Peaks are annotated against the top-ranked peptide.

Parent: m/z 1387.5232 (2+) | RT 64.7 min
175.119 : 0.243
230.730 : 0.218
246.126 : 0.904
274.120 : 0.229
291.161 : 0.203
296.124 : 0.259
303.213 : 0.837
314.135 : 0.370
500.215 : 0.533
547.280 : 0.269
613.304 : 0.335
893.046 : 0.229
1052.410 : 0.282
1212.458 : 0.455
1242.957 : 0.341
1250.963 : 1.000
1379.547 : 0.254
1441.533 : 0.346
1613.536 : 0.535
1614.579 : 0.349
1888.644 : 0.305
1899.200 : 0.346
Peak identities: y1 175.12 | a2 246.13 | b2 274.12 | int PSE-H2O 296.12 | y2 303.21 | int PSE 314.14 | int PSEW 500.22 | y4 547.28 | y10 1212.46 | y21²⁺ 1250.96 | y12 1441.53 | y16 1888.64
Shortlist:
1. C[+57.0215]IPSEWIC[+57.0215]DGDNDC[+57.0215]GDMSDEDKR	0.90
Elemental formula: C108H164N32O46S4 | Calculated monoisotopic mass: 2773.0360 Da | Error: -1.5 ppm | Matched intensity: 65% | Cleavages seen: 7 of 22 | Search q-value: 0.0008 | From protein: Low-density lipoprotein receptor-related protein 2 (LRP2, P98164) | Location: 2918-2940 | Organism: Homo sapiens | Precursor neutral mass: 2773.032 Da

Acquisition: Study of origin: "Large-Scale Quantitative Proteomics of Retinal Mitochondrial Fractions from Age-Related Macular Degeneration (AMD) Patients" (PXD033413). Sampled organism(s): Homo sapiens. Conditions of this sample: material: retinal pigment epithelium, organelle-enriched fraction; clinical group: no AMD (Minnesota Grading System stage 1). Digestion protease: trypsin. Acquisition was done on Orbitrap Fusion Lumos.